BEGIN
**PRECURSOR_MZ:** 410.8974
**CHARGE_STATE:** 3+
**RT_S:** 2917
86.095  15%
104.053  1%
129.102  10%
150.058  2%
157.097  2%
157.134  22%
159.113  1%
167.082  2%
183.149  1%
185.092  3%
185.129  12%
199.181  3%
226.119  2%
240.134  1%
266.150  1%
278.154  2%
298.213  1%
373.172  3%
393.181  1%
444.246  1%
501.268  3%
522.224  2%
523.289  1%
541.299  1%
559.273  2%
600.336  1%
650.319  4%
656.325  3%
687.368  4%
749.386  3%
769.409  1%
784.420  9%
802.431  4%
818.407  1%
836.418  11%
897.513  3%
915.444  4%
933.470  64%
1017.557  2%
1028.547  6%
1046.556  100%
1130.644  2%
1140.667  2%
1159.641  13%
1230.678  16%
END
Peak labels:
150.058,y1
278.154,y2
393.181,y3
522.224,y4
650.319,y5
749.386,y6
836.418,y7
933.470,y8
1046.556,y9
1159.641,y10
185.129,b2
298.213,b3
818.407,y7-H2O
1028.547,y9-H2O
157.134,a2
1230.678,precursor
157.097,PS-CO internal
167.082,PS-H2O internal
185.092,PS internal
373.172,KED internal
444.246,SVKE internal
501.268,KEDK internal
541.299,PSVKE internal
656.325,PSVKED internal
86.095,imm. L/I
104.053,imm. M
Match: ALLPSVKEDKM
Reliability: 99%
Modifications: none
Molecular formula: C54H95N13O17S
Share of listed intensity explained: 84%
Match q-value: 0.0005
Species: Homo sapiens
Neutral mass: 1229.670 Da
Residues the ladder does not order: none

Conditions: Species sampled: Homo sapiens. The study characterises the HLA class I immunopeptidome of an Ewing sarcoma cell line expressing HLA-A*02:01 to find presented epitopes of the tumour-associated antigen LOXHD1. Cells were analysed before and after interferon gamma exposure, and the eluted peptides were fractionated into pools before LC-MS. No protease was added before measurement. Instrument for these spectra: Orbitrap Fusion.